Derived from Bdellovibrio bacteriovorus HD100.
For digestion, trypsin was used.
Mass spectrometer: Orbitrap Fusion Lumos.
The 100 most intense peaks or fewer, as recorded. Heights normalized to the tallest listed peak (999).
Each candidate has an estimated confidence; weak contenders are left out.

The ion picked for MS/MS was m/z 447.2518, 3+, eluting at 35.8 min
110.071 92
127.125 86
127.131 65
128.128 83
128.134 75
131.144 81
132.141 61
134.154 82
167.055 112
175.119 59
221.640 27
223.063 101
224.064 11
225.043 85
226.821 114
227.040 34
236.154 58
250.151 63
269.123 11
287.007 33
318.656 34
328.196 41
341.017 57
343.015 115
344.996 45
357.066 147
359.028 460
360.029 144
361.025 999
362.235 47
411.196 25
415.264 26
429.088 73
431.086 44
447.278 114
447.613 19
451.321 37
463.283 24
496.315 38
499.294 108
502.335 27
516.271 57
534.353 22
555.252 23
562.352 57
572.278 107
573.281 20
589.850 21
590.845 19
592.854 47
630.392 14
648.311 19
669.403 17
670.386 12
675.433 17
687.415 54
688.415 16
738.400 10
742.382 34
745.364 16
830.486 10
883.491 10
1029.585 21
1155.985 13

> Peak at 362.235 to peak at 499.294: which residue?
Subtraction gives 137.059, which matches the residue mass of histidine (H) (137.059).

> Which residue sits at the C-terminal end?
The residue is arginine (R).

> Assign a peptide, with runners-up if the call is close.
[+304.2071]-GHVGIPGNER (0.99)

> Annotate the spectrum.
{"175.119": "y1", "572.278": "y5", "742.382": "y7", "362.235": "b1", "499.294": "b2", "250.151": "b2 2+", "328.196": "b4 2+", "555.252": "y5-NH3", "110.071": "immonium H", "127.125": "tag reporter", "127.131": "tag reporter", "128.128": "tag reporter", "128.134": "tag reporter", "131.144": "tag reporter", "132.141": "tag reporter", "134.154": "tag reporter", "573.281": "y5 iso1"}